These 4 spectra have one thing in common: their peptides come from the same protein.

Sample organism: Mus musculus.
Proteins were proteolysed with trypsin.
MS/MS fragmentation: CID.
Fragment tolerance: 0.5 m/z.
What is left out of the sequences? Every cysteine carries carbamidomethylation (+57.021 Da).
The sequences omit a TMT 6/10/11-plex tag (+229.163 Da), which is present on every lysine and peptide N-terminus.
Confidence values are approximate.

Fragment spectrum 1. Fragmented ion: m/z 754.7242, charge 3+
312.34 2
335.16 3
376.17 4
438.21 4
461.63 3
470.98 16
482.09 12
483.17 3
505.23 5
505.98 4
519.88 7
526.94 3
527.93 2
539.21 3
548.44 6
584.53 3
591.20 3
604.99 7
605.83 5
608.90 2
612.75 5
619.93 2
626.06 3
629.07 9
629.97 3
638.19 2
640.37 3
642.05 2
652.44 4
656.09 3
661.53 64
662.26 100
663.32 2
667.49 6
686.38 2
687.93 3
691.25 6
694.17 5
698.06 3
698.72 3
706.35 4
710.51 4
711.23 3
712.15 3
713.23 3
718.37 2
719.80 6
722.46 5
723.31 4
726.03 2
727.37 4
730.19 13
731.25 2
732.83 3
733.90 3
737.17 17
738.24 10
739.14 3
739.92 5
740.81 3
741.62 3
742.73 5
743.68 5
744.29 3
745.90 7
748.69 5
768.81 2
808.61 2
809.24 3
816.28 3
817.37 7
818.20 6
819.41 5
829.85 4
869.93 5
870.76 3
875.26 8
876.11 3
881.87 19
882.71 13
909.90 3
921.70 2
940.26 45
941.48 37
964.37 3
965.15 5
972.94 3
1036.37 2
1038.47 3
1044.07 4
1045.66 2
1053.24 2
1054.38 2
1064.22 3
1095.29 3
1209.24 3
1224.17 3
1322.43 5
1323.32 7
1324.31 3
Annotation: y3 +FCR = 482.09; y4 +F = 629.07; y5 +T = 730.19; y7 +PL = 940.26; y7++ = 470.98; y11++ = 694.17; b7 = 875.26; b9 +YG = 1095.29; b11 +NL = 1322.43; b11++ = 662.26; b15-H2O++ = 881.87; y3 M+1 = 483.17; y4 M+1 = 629.97; y5 M+1 = 731.25; b7 M+1 = 876.11
Best candidate: AFADALGYGNLPLTFFCR (near certain, 99%)

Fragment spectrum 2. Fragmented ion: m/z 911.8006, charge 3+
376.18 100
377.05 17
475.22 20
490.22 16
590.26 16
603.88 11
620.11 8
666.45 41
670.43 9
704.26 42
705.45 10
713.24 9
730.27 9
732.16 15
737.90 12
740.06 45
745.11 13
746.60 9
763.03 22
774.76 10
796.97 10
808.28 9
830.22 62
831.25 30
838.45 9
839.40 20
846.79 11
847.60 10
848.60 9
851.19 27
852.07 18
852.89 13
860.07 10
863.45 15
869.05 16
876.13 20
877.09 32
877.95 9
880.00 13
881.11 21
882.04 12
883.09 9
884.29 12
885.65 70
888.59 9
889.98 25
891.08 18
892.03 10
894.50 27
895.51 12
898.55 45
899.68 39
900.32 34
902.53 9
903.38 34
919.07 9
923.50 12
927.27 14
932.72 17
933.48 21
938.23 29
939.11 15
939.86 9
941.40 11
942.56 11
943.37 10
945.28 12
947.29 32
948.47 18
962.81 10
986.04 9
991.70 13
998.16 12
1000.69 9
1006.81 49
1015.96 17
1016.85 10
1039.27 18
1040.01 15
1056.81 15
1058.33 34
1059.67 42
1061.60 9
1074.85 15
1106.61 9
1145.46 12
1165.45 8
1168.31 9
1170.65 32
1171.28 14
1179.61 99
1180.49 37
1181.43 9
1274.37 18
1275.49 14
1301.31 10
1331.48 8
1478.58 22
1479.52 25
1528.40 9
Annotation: y1 +K = 376.18; y2 +V = 475.22; y3 +D = 590.26; y4 +N = 704.26; y5 +F = 851.19; y6 +S = 938.23; y7 +T = 1039.27; y8 +E = 1168.31; y11++ +GFS = 730.27; y13++ +SE = 838.45; b6 = 830.22; b7 +D = 945.28; b8 +L = 1058.33; b9 +S = 1145.46; b10 +E = 1274.37; b11 +G = 1331.48; b11++ = 666.45; b12 +F = 1478.58; b12++ = 740.06; b15++ +SET = 898.55; b20++ = 1179.61; b7-H2O = 927.27; b20-H2O++ = 1170.65; y1 M+1 = 377.05; y4 M+1 = 705.45; b6 M+1 = 831.25; y5 M+1 = 852.07; y6 M+1 = 939.11; b10 M+1 = 1275.49; b12 M+1 = 1479.52
Best candidate: SEGTLIDLSEGFSETSFNDVK (near certain, 99%)

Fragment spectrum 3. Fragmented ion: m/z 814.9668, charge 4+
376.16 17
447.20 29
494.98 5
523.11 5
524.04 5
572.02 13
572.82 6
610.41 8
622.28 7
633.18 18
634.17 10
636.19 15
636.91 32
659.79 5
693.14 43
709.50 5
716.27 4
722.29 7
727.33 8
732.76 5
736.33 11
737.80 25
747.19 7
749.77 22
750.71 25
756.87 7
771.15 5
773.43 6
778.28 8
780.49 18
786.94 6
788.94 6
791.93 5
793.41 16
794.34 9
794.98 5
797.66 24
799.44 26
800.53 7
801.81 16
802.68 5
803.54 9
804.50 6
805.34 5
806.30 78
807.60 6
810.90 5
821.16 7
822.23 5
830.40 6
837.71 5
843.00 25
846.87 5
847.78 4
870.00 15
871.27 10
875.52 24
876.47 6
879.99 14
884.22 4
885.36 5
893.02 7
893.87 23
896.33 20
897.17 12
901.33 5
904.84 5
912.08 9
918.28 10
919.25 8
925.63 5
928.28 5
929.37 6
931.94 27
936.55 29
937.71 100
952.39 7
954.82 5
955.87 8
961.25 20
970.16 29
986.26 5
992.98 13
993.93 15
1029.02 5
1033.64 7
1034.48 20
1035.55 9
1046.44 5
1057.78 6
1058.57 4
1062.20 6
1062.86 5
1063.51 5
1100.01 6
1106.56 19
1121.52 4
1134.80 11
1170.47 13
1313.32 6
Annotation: y1 +K = 376.16; y3 +PC = 633.18; y12++ = 843.00; y13++ +T = 893.87; y15++ +LS = 993.93; y17++ +PE = 1106.56; b9++ = 572.02; b11++ +EL = 693.14; b13++ +ST = 786.94; b14++ +S = 830.40; b15++ +V = 879.99; b16++ +L = 936.55; b17++ +L = 992.98; b12++ or b5-H2O = 736.33
Best candidate: ARPSLFSGPELSTSVLLEQILRPCK (near certain, 99%)

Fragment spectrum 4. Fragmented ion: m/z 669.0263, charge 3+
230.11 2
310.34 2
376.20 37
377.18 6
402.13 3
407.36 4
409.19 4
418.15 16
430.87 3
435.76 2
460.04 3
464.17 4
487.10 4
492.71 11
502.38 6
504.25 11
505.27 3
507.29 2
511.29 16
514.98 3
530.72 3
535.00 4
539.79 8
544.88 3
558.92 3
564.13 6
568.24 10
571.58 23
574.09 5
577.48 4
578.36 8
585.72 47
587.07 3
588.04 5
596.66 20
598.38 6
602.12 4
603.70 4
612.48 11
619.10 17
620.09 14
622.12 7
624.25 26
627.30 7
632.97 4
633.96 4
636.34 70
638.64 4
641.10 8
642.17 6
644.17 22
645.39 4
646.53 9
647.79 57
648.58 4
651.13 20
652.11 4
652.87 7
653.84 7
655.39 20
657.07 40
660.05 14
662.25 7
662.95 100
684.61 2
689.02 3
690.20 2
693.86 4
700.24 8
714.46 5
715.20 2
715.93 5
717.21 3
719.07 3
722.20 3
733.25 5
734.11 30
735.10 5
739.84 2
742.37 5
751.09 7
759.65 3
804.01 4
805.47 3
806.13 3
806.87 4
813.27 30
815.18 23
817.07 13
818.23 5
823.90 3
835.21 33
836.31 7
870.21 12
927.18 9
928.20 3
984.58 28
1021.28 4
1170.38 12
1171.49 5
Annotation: y1 +K = 376.20; y2 +Q = 504.25; y3 +D = 619.10; y4 +D = 734.11; y5 +T = 835.21; y5++ = 418.15; y6 +W = 1021.28; y6++ = 511.29; y7++ +G = 539.79; y8++ +G = 568.24; y9++ +G = 596.66; b3 +ELD = 587.07; b4 +L = 700.24; b5 +L = 813.27; b6 +G = 870.21; b7 +G = 927.18; b8 +G = 984.58; b8++ = 492.71; b9 +W = 1170.38; b9++ = 585.72; b10++ +T = 636.34; y5-H2O = 817.07; y10-H2O++ = 644.17; parent-H2O+++ = 662.95; y1 M+1 = 377.18; y2 M+1 = 505.27; y4 M+1 = 735.10; y5 M+1 = 836.31; b7 M+1 = 928.20; b9 M+1 = 1171.49
Best candidate: ELDLLGGGWTDDQK (near certain, 99%)

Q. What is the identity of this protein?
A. SH3 domain-binding protein 4 (Sh3bp4, Q921I6).

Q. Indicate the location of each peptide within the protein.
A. SEGTLIDLSEGFSETSFNDVK (19-39), ELDLLGGGWTDDQK (138-151), ARPSLFSGPELSTSVLLEQILRPCK (724-748), AFADALGYGNLPLTFFCR (770-787).

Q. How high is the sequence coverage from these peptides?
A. 8% of the sequence (78 out of 962 residues).